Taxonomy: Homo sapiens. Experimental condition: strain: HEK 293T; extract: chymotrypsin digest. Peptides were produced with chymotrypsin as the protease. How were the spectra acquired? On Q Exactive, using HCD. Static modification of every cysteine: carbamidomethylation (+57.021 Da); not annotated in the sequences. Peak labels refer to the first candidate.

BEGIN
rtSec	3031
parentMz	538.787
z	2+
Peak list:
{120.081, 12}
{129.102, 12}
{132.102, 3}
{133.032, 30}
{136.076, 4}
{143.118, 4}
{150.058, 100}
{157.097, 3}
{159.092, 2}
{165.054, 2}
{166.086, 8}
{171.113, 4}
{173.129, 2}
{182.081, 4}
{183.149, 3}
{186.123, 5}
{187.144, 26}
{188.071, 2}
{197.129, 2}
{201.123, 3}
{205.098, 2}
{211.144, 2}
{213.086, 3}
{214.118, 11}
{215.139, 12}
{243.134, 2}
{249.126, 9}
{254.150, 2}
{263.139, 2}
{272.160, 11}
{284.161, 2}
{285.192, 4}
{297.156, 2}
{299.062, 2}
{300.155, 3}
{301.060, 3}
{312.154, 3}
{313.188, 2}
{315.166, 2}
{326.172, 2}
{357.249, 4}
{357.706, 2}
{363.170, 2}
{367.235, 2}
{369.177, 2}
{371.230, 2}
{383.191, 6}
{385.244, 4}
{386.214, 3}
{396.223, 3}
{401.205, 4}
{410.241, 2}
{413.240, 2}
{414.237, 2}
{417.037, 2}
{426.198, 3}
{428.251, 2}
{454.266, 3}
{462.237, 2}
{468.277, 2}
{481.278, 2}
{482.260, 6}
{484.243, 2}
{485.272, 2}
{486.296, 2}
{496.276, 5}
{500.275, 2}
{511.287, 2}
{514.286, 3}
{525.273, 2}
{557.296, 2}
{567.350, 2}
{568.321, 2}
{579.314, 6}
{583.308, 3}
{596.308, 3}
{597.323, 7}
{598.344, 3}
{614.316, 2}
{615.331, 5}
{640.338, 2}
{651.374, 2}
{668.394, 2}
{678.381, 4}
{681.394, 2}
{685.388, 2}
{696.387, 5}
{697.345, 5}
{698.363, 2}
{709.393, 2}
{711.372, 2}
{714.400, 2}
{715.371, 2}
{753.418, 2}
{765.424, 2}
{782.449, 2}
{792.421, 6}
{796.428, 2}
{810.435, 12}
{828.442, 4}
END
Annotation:
* 150.06 = y1 +M
* 249.13 = y2 +V
* 363.17 = y4 +GG
* 462.24 = y5 +V
* 215.14 = b2 +TL
* 272.16 = b3 +G
* 385.24 = b4 +I
* 514.29 = b5 +E
* 615.33 = b6 +T
* 714.40 = b7 +V
* 828.44 = b9 +GG
* 197.13 = b2-H2O
* 254.15 = b3-H2O
* 367.24 = b4-H2O
* 496.28 = b5-H2O
* 597.32 = b6-H2O
* 696.39 = b7-H2O
* 753.42 = b8-H2O
* 810.44 = b9-H2O
* 187.14 = a2
* 357.25 = a4
* 129.10 = internal-VG-CO
* 143.12 = internal-LG-CO
* 157.10 = internal-VG
* 171.11 = internal-LG
* 173.13 = internal-TV-CO
* 201.12 = internal-TV
* 214.12 = internal-VGG
* 243.13 = internal-IE
* 300.16 = internal-GIE
* 313.19 = internal-VGGV
* 315.17 = internal-TVGG
* 401.21 = internal-GIET
* 413.24 = internal-LGIE
Likeliest peptide: TLGIETVGGVM, 0.99
Mods: none; Elemental formula: C46H81N11O16S; Intensity explained: 56%; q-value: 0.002; Source protein: Endoplasmic reticulum chaperone BiP (HSPA5, P11021); Location: 423-433; Organism: Homo sapiens; Specificity: one end was not made by the enzyme